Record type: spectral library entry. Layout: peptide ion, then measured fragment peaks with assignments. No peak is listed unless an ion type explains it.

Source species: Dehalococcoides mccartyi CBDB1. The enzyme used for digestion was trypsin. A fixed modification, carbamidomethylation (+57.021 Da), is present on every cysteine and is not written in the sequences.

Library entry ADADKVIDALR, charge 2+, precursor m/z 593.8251
  686.42 999 y6
  587.35 868 y5
  500.79 565 y9 2+
  359.24 395 y3
  814.52 327 y7
  584.82 315 parent-H2O 2+
  600.30 315 b6
  474.27 259 y4
  407.76 251 y7 2+
  373.14 235 b4
  175.12 204 y1
  187.07 203 b2
  929.54 188 y8
  828.41 183 b8
  558.31 167 y10 2+
  240.10 137 b3-H2O
  244.13 123 int DK
  465.27 122 y8 2+
  501.23 107 b5
  258.11 100 b3
  483.22 99 b5-H2O
  491.79 90 y9-H2O 2+
  713.39 84 b7
Estimated confidence: firm, 99%

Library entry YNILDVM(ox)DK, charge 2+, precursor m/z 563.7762
  278.11 999 b2
  736.36 826 y6
  623.27 639 y5
  849.44 632 y7
  136.08 526 immonium Y
  672.35 196 y6-CH4SO
  963.48 191 y8
  508.24 184 y4
  261.09 167 b2-NH3
  785.44 156 y7-CH4SO
  391.20 156 b3
  559.27 111 y5-CH4SO
  409.18 100 y3
  147.11 95 y1
  130.09 87 y1-NH3
  250.12 85 a2
  129.10 72 y1-H2O
  262.14 58 y2
Estimated confidence: firm, 99%

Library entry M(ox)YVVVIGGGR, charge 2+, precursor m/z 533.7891
  657.41 999 y7
  756.47 697 y8
  410.17 603 b3
  311.11 518 b2
  283.11 465 a2
  558.34 419 y6
  459.27 283 y5
  501.79 234 parent-CH4SO 2+
  346.18 231 y4
  509.24 106 b4
  919.54 91 y9
  382.18 51 a3
Estimated confidence: firm, 99%

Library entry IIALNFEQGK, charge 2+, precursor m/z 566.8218
  906.47 999 y8
  199.18 615 a2
  227.18 272 b2
  835.43 223 y7
  722.35 220 y6
  298.21 153 b3
  1019.55 107 y9
  332.19 70 y3
  608.31 65 y5
  461.24 59 y4
  889.44 45 y8-NH3
  185.13 31 int IA
  157.13 28 int IA-CO
  204.13 26 y2
  705.32 21 y6-NH3
  299.17 20 int ALN
  412.26 17 int IALN
Estimated confidence: firm, 99%

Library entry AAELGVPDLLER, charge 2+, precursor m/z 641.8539
  742.41 999 y6
  898.50 615 y8
  272.12 237 b3
  1011.58 141 y9
  841.48 128 y7
  442.23 115 b5
  513.30 94 y4-NH3
  541.30 76 b6
  530.33 64 y4
  143.08 63 b2
  385.21 39 b4
  197.13 35 int VP
  371.71 32 y6 2+
  314.17 31 int AEL
Estimated confidence: firm, 99%

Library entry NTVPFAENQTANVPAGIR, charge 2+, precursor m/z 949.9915
  792.91 999 y15 2+
  1585.82 781 y15 isotope
  1584.82 711 y15
  513.31 640 y5
  216.10 350 b2
  297.16 203 b3-H2O
  898.51 179 y9
  1340.69 177 y13
  198.09 166 b2-H2O
  842.95 161 y16 2+ isotope
  797.46 147 y8
  1269.65 128 y12
  315.17 120 b3
  1026.57 117 y10
  726.42 109 y7
  316.17 109 int PFA
  1141.62 103 y11 isotope
  1140.61 101 y11
  842.45 98 y16 2+
  188.10 95 a2
  612.38 85 y6
  784.40 71 y15-NH3 2+
  687.31 69 int PFAENQ
  175.12 68 y1
  345.22 59 y3
  445.21 57 int PFAE
Estimated confidence: firm, 99%